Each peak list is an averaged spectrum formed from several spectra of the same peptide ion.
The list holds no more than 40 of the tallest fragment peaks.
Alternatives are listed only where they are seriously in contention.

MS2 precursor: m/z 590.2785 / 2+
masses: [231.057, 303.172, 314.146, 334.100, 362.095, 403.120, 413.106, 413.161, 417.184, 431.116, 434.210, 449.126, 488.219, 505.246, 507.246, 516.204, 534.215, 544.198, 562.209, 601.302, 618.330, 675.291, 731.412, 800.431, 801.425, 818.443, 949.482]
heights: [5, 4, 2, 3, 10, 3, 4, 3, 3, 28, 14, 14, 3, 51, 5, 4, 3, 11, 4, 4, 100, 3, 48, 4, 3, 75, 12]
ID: DDMSILAMQR 0.99
Modified residues: none
Share of listed intensity explained: 95%
Bond coverage: 7 of 9
Protein: Polyamine oxidase 1 (MPAO1, O64411)
Protein positions: 164-173
Peaks accounted for: y2 (303.172); y3 (434.210); y4 (505.246); y5 (618.330); y6 (731.412); y7 (818.443); y8 (949.482); b2 (231.057); b3 (362.095); b4 (449.126); b5 (562.209); b6 (675.291); y3-NH3 (417.184); y4-NH3 (488.219); y5-NH3 (601.302); y7-H2O (800.431); b4-H2O (431.116); b5-H2O (544.198); a3 (334.100); a5 (534.215); y7-H2O+i (801.425)

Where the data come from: Sample species: Zea mays. Fragmentation by CID.